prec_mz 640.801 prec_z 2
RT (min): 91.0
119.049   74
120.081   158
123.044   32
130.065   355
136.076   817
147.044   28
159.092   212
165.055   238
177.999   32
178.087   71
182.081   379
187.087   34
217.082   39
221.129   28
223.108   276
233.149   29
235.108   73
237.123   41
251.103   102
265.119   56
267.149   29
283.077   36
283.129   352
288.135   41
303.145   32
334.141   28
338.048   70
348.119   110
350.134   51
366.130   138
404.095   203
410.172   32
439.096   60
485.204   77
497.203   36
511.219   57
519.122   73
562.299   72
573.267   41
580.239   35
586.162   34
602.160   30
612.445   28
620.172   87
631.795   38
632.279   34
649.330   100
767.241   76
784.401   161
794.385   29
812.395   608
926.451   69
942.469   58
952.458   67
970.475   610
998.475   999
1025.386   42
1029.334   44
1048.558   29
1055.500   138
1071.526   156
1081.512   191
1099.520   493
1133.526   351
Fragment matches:
imm. Y 136.076
imm. W 159.092
y1 182.081
internal-ES 217.082
internal-SY-CO 223.108
internal-SY 251.103
y2-H2O 265.119
y2 283.129
internal-WT 288.135
b2-NH3 303.145
b4 562.299
precursor-H2O²⁺ 631.795
b5 649.330
a6 784.401
b6-H2O 794.385
b6 812.395
a7 970.475
b7 998.475
a8 1071.526
b8-H2O 1081.512
b8 1099.520
Interpretation: YRIESYWTY - 0.99
Chemical formula: C62H81N13O17
Explained intensity: 63%
Bonds covered: 5 of 8
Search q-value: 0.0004
Protein: Endoplasmic reticulum lectin 1 (ERLEC1, Q96DZ1)
Protein positions: 115-123
Precursor neutral mass: 1279.587 Da
Residues the ladder does not order: Y1-E4

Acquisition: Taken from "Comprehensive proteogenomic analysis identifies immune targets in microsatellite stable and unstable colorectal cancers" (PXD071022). organism=Homo sapiens. Recorded for this sample: material: primary tumor tissue (colon); clinical group: colorectal adenocarcinoma; extract: HLA class I peptides (W6/32 immunoprecipitation). Note that the peptides were measured with no protease digestion. The experiment used Orbitrap Ascend as its mass spectrometer.